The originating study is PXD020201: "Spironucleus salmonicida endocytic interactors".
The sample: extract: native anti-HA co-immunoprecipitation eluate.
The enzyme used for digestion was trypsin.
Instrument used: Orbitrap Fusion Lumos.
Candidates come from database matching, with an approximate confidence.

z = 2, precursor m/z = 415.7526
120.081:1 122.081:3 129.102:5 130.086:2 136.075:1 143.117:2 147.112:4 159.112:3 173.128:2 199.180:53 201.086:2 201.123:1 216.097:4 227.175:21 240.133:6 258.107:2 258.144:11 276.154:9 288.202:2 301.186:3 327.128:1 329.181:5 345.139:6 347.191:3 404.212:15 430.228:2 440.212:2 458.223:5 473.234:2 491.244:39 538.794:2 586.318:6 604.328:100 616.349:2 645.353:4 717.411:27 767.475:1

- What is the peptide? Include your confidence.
  1) LLLSGAEK (0.99)

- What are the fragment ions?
  129.102,y1-H2O
130.086,y1-NH3
147.112,y1
173.128,int LS-CO
199.180,a2
201.086,int AE
201.123,int LS
216.097,int SGA
227.175,b2
258.107,int GAE
258.144,y2-H2O
276.154,y2
329.181,y3-H2O
345.139,int SGAE
347.191,y3
404.212,y4
473.234,y5-H2O
491.244,y5
586.318,y6-H2O
604.328,y6
717.411,y7

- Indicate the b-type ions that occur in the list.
  b2.